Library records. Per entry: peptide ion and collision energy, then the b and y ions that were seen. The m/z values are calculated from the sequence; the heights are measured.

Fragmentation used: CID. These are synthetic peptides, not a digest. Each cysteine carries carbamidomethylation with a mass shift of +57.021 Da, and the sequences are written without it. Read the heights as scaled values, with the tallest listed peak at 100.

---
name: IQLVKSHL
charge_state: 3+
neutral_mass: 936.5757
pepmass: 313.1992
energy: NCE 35
mzs: [132.102,242.150,242.648,269.161,291.702,348.724,355.234,356.193,403.748,412.753,484.288,583.356]
intensities: [3,14,2,3,5,28,3,6,100,94,3,2]
ion: ["y1","b2","y4^2","y2","b5^2","y6^2","b3","y3","b7^2","y7^2","y4","y5"]

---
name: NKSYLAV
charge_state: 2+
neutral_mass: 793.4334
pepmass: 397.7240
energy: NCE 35
mzs: [118.086,189.123,243.145,302.207,303.666,330.177,339.184,340.703,465.271,493.241,552.303,606.325,677.362,680.398]
intensities: [11,18,11,3,2,4,24,4,2,5,17,36,100,2]
ion: ["y1","y2","b2","y3","b5^2","b3","b6^2","y6^2","y4","b4","y5","b5","b6","y6"]

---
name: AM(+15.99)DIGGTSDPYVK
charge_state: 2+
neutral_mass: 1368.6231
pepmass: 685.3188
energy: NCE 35
mzs: [219.080,246.181,334.107,447.191,504.212,506.297,561.234,621.324,649.800,662.281,708.356,749.313,809.404,864.340,866.425,923.447,1036.531,1124.456,1151.558,1223.525]
intensities: [5,1,28,28,9,42,4,10,3,8,16,3,9,26,23,100,13,3,27,11]
ion: ["b2","y2","b3","b4","b5","y4","b6","y5","y12^2","b7","y6","b8","y7","b9","y8","y9","y10","b11","y11","b12"]

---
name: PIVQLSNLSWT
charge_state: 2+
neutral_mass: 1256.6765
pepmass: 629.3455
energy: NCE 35
mzs: [211.144,306.145,310.213,393.177,438.271,506.261,551.355,620.304,638.387,707.336,752.430,820.420,865.514,948.479,952.546,1138.625]
intensities: [1,9,5,6,6,6,24,100,10,12,7,5,27,6,28,6]
ion: ["b2","y2","b3","y3","b4","y4","b5","y5","b6","y6","b7","y7","b8","y8","b9","b10"]

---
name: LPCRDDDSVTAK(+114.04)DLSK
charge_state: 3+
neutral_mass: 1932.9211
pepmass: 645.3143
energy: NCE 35
mzs: [234.145,347.229,352.701,371.175,379.169,388.219,436.682,438.743,462.256,480.198,488.277,527.276,529.732,531.793,580.256,589.307,615.775,704.394,736.844,757.330,775.431,782.384,794.357,850.899,862.399,872.357,876.479,894.415,910.926,959.389,975.547,1058.457,1062.579,1159.505,1177.606,1230.542]
intensities: [11,12,4,4,5,8,10,54,25,18,12,6,36,12,19,10,11,49,13,11,48,4,25,27,15,21,100,33,26,17,6,28,5,3,2,3]
ion: ["y2","y3","y5^2","b3","b6^2","y6^2","b7^2","y7^2","y4","b8^2","y8^2","b4","b9^2","y9^2","b10^2","y10^2","b11^2","y5","b12^2","b6","y6","y13^2","b13^2","b14^2","y14^2","b7","y7","b15^2","y15^2","b8","y8","b9","y9","b10","y10","b11"]

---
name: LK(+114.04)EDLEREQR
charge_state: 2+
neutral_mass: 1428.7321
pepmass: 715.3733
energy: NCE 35
mzs: [303.178,356.229,357.195,359.186,415.728,432.220,473.241,485.272,499.767,537.762,588.321,600.299,628.318,658.831,830.448,842.425,945.475,998.527,1074.517,1127.569,1255.628]
intensities: [77,16,4,2,61,25,29,16,2,11,41,42,16,49,86,27,12,11,4,100,26]
ion: ["y2","b2","b5^2","y5^2","y6^2","y3","y7^2","b3","b7^2","y8^2","y4","b4","b9^2","y9^2","y6","b6","y7","b7","y8","b8","b9"]

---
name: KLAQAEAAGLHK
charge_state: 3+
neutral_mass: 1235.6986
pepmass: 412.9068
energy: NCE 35
mzs: [142.589,147.113,221.145,227.642,242.186,256.663,263.161,284.172,298.679,313.223,321.184,356.703,363.201,392.222,397.256,398.719,441.282,454.277,462.749,477.274,498.267,512.319,525.314,545.804,554.809,596.352,641.362,712.399,725.394,796.431]
intensities: [1,4,2,3,3,2,17,7,36,5,8,8,3,3,7,8,7,47,4,1,36,17,31,23,100,33,17,13,4,3]
ion: ["y2^2","y1","b4^2","y4^2","b2","b5^2","y5^2","y2","y6^2","b3","b6^2","b7^2","y7^2","b8^2","y3","y8^2","b4","y4","y9^2","b10^2","y10^2","b5","y5","b11^2","y11^2","y6","b6","b7","y7","y8"]

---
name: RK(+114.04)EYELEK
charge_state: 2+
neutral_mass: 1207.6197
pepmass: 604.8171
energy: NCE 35
mzs: [259.645,276.155,389.239,405.698,467.243,518.282,526.767,528.289,531.764,681.345,691.352,820.395,933.479,1052.526,1062.521]
intensities: [6,18,20,1,7,4,24,20,6,11,13,52,60,6,100]
ion: ["y4^2","y2","y3","y6^2","b6^2","y4","y7^2","b3","b7^2","y5","b4","b5","b6","y7","b7"]

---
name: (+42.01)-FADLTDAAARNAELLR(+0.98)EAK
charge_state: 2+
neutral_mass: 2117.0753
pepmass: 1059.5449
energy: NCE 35
mzs: [347.193,376.150,489.234,504.278,537.764,590.282,600.838,617.362,630.304,636.357,671.875,694.826,705.309,707.394,730.446,751.368,764.908,776.346,807.910,815.431,847.383,859.488,871.973,886.452,918.420,929.487,930.525,950.974,965.005,986.492,1044.568,1074.521,1188.564,1200.670,1259.601,1271.707,1342.744,1388.644,1413.781,1501.728,1528.808,1614.812,1742.940,1771.897,1857.966,1900.940,1971.977]
intensities: [45,6,27,15,5,13,14,21,3,3,14,33,7,57,14,20,11,22,29,3,30,12,82,15,21,100,27,17,48,16,53,21,33,4,34,14,14,79,19,89,3,89,4,25,5,10,3]
ion: ["y3","b3","b4","y4","b10^2","b5","y10^2","y5","b12^2","y11^2","y12^2","b13^2","b6","y13^2","y6","b14^2","y14^2","b7","b15^2","y15^2","b8","y7","y16^2","b16^2","b9","y17^2","y8","b17^2","y18^2","b18^2","y9","b10","b11","y10","b12","y11","y12","b13","y13","b14","y14","b15","y16","b16","y17","b17","b18"]

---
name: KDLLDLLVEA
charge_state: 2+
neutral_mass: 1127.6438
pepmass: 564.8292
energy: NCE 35
mzs: [219.098,318.166,357.213,406.250,431.250,455.784,470.297,520.305,544.334,585.324,659.361,698.408,772.445,811.492,910.561,1039.603]
intensities: [16,12,4,3,8,15,12,100,8,9,6,15,2,39,87,6]
ion: ["y2","y3","b3","b7^2","y4","b8^2","b4","b9^2","y5","b5","y6","b6","y7","b7","b8","b9"]